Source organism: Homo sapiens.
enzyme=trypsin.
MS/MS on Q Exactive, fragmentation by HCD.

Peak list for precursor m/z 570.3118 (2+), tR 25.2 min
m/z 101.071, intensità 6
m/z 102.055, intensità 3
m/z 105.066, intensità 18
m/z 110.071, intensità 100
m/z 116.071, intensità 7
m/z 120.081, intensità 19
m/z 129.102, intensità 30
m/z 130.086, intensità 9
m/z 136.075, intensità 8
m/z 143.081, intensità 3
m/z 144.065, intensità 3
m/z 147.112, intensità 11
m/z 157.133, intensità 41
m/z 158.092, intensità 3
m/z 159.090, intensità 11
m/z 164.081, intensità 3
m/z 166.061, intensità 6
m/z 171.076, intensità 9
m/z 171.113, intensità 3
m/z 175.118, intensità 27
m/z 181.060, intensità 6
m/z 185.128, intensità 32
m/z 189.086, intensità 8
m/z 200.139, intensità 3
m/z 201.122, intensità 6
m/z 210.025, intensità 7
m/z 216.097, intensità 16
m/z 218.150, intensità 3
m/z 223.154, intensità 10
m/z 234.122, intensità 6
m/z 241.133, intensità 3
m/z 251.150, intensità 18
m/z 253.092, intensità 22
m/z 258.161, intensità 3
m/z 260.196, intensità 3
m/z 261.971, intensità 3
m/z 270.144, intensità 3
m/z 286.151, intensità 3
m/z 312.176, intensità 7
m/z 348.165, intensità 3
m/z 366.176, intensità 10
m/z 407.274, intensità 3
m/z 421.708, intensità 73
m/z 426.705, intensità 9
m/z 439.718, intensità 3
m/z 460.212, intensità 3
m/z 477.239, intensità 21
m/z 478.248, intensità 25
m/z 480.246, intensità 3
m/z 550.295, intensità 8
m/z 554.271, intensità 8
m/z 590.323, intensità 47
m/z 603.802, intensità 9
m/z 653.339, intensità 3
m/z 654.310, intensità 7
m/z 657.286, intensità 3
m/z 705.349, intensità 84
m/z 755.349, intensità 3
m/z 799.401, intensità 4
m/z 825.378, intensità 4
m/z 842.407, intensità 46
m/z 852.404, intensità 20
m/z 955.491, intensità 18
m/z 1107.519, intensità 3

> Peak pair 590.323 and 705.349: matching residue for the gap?
Measured gap 115.026 versus residue mass 115.027: a match to aspartate (D).

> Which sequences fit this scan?
ALLHDLSSQR (0.99)

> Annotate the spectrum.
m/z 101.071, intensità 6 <imm Q>
m/z 102.055, intensità 3 <none>
m/z 105.066, intensità 18 <none>
m/z 110.071, intensità 100 <imm H>
m/z 116.071, intensità 7 <none>
m/z 120.081, intensità 19 <none>
m/z 129.102, intensità 30 <none>
m/z 130.086, intensità 9 <none>
m/z 136.075, intensità 8 <none>
m/z 143.081, intensità 3 <none>
m/z 144.065, intensità 3 <none>
m/z 147.112, intensità 11 <none>
m/z 157.133, intensità 41 <a2>
m/z 158.092, intensità 3 <y1-NH3>
m/z 159.090, intensità 11 <none>
m/z 164.081, intensità 3 <none>
m/z 166.061, intensità 6 <none>
m/z 171.076, intensità 9 <none>
m/z 171.113, intensità 3 <none>
m/z 175.118, intensità 27 <y1>
m/z 181.060, intensità 6 <none>
m/z 185.128, intensità 32 <b2>
m/z 189.086, intensità 8 <none>
m/z 200.139, intensità 3 <none>
m/z 201.122, intensità 6 <LS internal>
m/z 210.025, intensità 7 <none>
m/z 216.097, intensità 16 <SQ internal>
m/z 218.150, intensità 3 <none>
m/z 223.154, intensità 10 <LH-CO internal>
m/z 234.122, intensità 6 <none>
m/z 241.133, intensità 3 <none>
m/z 251.150, intensità 18 <LH internal>
m/z 253.092, intensità 22 <HD internal>
m/z 258.161, intensità 3 <none>
m/z 260.196, intensità 3 <none>
m/z 261.971, intensità 3 <none>
m/z 270.144, intensità 3 <none>
m/z 286.151, intensità 3 <y2-NH3>
m/z 312.176, intensità 7 <none>
m/z 348.165, intensità 3 <none>
m/z 366.176, intensità 10 <LHD internal>
m/z 407.274, intensità 3 <none>
m/z 421.708, intensità 73 <y7 2+>
m/z 426.705, intensità 9 <none>
m/z 439.718, intensità 3 <none>
m/z 460.212, intensità 3 <y4-NH3>
m/z 477.239, intensità 21 <y4>
m/z 478.248, intensità 25 <y8 2+>
m/z 480.246, intensità 3 <none>
m/z 550.295, intensità 8 <b5>
m/z 554.271, intensità 8 <none>
m/z 590.323, intensità 47 <y5>
m/z 603.802, intensità 9 <none>
m/z 653.339, intensità 3 <none>
m/z 654.310, intensità 7 <none>
m/z 657.286, intensità 3 <none>
m/z 705.349, intensità 84 <y6>
m/z 755.349, intensità 3 <none>
m/z 799.401, intensità 4 <none>
m/z 825.378, intensità 4 <y7-NH3>
m/z 842.407, intensità 46 <y7>
m/z 852.404, intensità 20 <none>
m/z 955.491, intensità 18 <y8>
m/z 1107.519, intensità 3 <none>